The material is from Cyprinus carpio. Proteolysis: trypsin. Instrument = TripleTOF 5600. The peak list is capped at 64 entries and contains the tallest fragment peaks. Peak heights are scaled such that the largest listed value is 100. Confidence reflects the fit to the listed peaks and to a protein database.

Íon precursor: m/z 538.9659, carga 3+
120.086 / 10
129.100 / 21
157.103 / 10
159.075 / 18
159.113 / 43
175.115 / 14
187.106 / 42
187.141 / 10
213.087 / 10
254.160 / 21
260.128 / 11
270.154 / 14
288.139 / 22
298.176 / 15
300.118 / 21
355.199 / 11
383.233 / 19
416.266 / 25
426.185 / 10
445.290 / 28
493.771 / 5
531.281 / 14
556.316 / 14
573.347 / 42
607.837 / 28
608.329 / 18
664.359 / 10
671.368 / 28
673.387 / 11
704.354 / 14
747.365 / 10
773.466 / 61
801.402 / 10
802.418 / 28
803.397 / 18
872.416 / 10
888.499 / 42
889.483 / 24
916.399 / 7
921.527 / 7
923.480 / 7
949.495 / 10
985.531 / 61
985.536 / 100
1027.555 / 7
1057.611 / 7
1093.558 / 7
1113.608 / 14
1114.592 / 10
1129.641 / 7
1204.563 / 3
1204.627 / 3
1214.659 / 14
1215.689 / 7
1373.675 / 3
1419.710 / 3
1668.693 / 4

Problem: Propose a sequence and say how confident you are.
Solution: SVTLTGAPDSIQAAKR
Match probability: 0.99

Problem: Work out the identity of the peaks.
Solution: 445.290 -> y4, 573.347 -> y5, 773.466 -> y7, 888.499 -> y8, 985.536 -> y9, 1113.608 -> y11, 1214.659 -> y12, 607.837 -> y12++, 664.359 -> y13++, 187.106 -> b2, 556.316 -> y5-NH3, 383.233 -> b4-H2O, 159.113 -> a2, 213.087 -> internal-PD, 300.118 -> internal-PDS

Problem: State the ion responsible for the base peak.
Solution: The signal at m/z 985.536 corresponds to y9, namely the last 9 residues (PDSIQAAKR), charge 1+.

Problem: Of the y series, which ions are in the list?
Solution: y4, y5, y7, y8, y9, y11, y12 and y13.

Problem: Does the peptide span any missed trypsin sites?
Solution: 1 skipped, after K15.